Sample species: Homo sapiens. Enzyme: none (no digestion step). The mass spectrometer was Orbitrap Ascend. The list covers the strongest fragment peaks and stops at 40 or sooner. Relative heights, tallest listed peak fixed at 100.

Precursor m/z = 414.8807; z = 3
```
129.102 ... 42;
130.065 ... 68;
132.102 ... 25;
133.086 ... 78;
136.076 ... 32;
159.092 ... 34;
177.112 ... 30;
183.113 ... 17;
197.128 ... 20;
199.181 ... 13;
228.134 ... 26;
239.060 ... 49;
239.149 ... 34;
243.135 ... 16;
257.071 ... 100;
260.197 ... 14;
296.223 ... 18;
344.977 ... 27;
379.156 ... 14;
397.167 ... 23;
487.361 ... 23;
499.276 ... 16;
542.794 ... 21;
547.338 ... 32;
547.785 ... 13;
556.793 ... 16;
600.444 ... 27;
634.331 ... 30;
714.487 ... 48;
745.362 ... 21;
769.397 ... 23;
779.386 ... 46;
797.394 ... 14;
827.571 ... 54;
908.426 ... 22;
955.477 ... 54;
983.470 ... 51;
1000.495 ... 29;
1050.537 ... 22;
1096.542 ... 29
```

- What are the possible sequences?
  {"DRFSKYWQL": "99%"}

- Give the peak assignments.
  132.102 is y1+, 634.331 is b5+, 797.394 is b6+, 983.470 is b7+, 243.135 is y2-NH3+, 779.386 is b6-H2O+, 769.397 is a6+, 955.477 is a7+, 136.076 is Imm-Y, 159.092 is Imm-W
Likely also present: LGGIKVKL, 2+, precursor 414.29. Ions: 228.134 is b3+, 260.197 is y2+, 487.361 is y4+, 600.444 is y5+, 714.487 is y7+